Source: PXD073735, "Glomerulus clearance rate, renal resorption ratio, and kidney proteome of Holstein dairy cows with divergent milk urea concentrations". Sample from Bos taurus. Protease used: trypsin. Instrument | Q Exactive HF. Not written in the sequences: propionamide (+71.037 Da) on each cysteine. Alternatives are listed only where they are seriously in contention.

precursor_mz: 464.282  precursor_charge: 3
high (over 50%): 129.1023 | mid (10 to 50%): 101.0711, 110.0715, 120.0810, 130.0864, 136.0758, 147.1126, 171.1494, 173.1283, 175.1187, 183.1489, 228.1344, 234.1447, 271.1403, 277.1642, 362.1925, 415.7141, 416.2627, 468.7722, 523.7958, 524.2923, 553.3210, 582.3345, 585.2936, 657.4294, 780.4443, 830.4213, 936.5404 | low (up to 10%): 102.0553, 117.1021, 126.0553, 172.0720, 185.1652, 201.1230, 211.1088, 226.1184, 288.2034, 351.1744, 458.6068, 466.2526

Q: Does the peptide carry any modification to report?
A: Negative.

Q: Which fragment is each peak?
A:
- y1, 175.1187
- y2, 288.2034
- y3, 416.2627
- y4, 553.3210
- y4++, 277.1642
- y6, 780.4443
- y8, 936.5404
- y8++, 468.7722
- y10++, 582.3345
- y9-NH3++, 524.2923
- p-NH3+++, 458.6068
- int(GVN), 271.1403
- imm Q, 101.0711
- imm H, 110.0715

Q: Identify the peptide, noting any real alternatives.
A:
#1 KVVQGVNLHQIR | confident

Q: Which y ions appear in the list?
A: y1, y2, y3, y4, y6, y8 and y10.

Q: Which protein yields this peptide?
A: FGGY carbohydrate kinase domain-containing protein (FGGY, A0AAA9TQQ4), residues 67 to 78.

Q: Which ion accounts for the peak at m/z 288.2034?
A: For m/z 288.2034, the assignment is y2: the last 2 residues (IR), charge 1+.

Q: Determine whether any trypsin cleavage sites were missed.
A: 1, namely after K1.